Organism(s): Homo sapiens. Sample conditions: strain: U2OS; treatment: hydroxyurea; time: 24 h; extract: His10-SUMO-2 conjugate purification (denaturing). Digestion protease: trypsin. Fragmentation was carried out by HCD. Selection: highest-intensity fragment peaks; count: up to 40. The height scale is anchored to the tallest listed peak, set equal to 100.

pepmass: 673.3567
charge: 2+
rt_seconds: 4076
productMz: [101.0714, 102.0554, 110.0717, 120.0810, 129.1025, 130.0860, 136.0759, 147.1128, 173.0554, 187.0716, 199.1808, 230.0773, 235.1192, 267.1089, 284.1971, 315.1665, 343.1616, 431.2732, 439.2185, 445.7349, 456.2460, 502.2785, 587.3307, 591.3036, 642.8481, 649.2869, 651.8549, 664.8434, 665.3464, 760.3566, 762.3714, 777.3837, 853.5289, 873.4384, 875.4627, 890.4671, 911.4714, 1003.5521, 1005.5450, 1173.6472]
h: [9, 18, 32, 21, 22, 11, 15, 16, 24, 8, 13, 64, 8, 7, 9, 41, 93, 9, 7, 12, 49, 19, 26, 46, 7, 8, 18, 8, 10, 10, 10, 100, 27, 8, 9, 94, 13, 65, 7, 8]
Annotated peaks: 147.1128 -> y1; 431.2732 -> y3; 591.3036 -> y4; 777.3837 -> y5; 890.4671 -> y6; 445.7349 -> y6²⁺; 1003.5521 -> y7; 502.2785 -> y7²⁺; 1173.6472 -> y9; 587.3307 -> y9²⁺; 173.0554 -> b1; 230.0773 -> b2; 343.1616 -> b3; 456.2460 -> b4; 129.1025 -> y1-H2O; 130.0860 -> y1-NH3; 760.3566 -> y5-NH3; 873.4384 -> y6-NH3; 315.1665 -> a3; 664.8434 -> parent-NH3²⁺; 284.1971 -> int. GLL; 101.0714 -> Q immonium; 102.0554 -> E immonium; 665.3464 -> parent-NH3²⁺ 13C
Best hit: (+43.01)-EGLLLWC(+57.02)QRK
Estimated confidence: confident, 99%
PTMs: carbamylation on the N-terminus and carbamidomethylation on C7 | Chemical formula: C59H96N18O16S | Theoretical neutral mass: 1344.6972 Da | Intensity explained: 79% | Backbone bonds with an ion: 8 of 9 | Precursor neutral mass: 1344.699 Da